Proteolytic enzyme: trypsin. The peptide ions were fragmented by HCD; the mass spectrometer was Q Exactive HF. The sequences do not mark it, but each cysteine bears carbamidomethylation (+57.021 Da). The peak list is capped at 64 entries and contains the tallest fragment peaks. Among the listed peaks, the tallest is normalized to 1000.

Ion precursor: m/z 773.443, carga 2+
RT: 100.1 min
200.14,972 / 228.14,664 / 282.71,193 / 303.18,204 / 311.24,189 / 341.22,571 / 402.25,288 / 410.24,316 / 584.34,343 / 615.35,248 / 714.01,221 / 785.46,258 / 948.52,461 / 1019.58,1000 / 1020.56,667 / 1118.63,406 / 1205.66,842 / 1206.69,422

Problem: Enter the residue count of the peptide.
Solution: It contains 14 residues.

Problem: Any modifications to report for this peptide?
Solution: Yes, modified as follows: acetylation on K8.

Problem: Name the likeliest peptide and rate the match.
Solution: NLLSVAYK(+42.01)NVVGAR
Confidence in the match: 99%
Not ruled out: none in contention

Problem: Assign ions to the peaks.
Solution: a_2 200.14 | b_2 228.14 | y_3 303.18 | b_3 341.22 | y_4 402.25 | b_4-18 410.24 | y_6 615.35 | y_7 785.46 | y_8 948.52 | y_10 1118.63 | y_11 1205.66

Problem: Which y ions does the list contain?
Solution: y3, y4, y6, y7, y8, y10 and y11.

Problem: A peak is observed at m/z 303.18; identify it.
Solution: What appears at m/z 303.18 is y_3, namely the last 3 residues (GAR), charge 1+.

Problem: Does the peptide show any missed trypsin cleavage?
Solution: None were missed.